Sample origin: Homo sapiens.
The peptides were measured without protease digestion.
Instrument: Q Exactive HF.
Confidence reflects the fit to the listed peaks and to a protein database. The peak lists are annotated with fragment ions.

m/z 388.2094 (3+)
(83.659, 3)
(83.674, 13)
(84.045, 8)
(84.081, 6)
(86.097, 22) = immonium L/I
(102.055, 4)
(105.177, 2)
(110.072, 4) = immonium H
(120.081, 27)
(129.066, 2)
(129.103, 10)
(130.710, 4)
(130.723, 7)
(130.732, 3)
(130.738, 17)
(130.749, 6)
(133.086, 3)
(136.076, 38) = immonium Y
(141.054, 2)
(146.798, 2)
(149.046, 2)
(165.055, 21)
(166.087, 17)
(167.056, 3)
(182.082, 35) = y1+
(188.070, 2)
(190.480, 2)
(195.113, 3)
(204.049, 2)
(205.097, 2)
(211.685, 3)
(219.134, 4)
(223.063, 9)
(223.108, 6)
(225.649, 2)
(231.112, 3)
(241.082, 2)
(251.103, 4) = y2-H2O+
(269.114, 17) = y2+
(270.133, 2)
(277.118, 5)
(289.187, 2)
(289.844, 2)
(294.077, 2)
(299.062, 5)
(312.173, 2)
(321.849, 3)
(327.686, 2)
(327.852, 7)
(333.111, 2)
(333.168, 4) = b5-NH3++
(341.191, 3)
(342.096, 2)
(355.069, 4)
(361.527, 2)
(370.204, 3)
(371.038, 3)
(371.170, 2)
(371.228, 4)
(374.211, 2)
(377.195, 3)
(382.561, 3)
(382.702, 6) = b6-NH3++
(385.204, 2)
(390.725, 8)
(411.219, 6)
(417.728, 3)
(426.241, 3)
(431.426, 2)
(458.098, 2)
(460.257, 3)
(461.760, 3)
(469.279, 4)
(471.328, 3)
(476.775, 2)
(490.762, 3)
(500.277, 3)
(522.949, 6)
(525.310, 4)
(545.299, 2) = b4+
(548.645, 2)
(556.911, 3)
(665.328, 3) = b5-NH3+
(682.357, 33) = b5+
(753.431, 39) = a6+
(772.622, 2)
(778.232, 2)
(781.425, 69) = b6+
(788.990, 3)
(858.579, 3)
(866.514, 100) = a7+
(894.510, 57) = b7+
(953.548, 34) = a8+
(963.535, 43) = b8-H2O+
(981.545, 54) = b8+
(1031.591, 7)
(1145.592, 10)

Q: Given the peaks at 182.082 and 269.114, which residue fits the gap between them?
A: Gap 87.032: serine (S), residue mass 87.032.

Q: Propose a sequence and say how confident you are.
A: TRMRHVISY (99%)

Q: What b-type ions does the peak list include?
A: b4, b5, b6, b7 and b8.

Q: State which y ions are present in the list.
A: y1 and y2.

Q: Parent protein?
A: Cytochrome b-c1 complex subunit 8 (UQCRQ, O14949), residues 9 to 17.